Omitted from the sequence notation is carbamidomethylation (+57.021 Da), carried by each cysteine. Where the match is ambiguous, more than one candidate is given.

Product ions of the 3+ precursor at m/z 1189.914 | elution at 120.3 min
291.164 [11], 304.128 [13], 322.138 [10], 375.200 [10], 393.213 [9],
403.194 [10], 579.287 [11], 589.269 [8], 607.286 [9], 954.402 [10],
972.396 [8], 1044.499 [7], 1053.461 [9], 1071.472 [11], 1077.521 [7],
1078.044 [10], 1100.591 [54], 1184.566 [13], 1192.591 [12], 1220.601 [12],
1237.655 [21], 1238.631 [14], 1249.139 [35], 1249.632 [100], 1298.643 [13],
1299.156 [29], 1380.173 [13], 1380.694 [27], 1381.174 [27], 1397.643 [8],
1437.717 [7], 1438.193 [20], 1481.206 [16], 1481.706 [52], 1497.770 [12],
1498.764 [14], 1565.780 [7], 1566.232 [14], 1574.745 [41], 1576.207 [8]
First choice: YGTVWSDYVGGTQGDLEEIFLHPGESVIQVSGK (probable, 90%)
Formula: C161H239N39O53 | Matched intensity: 65% | Bonds covered: 11 of 32 | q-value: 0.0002 | Protein match: Zymogen granule membrane protein 16 (Zg16, Q8K0C5) | Position in protein: 68-100 | Order taken from the database: Y1-T3, V4-W5, G11-I19, F20-L21, P23-V30, S31-K33
Fragment assignments: y3+ (291.164) | y11+ (1100.591) | y12+ (1237.655) | y14+ (1497.770) | y23++ (1220.601) | y24++ (1249.139) | y25++ (1298.643) | y26++ (1380.173) | y27++ (1437.717) | y28++ (1481.206) | b3+ (322.138) | b5+ (607.286) | b8+ (972.396) | b9+ (1071.472) | y29-NH3++ (1565.780) | b3-H2O+ (304.128) | b4-H2O+ (403.194) | b5-H2O+ (589.269) | b8-H2O+ (954.402) | b9-H2O+ (1053.461) | a5+ (579.287) | y24++ M+1 (1249.632) | y28++ M+1 (1481.706) | y14+ M+1 (1498.764)

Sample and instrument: Sample conditions: strain: C57BL/6J; material: feces; treatment: 20% casein protein diet. Protease for the digest: trypsin. The mass spectrometer used was Q Exactive HF, with HCD as the fragmentation method.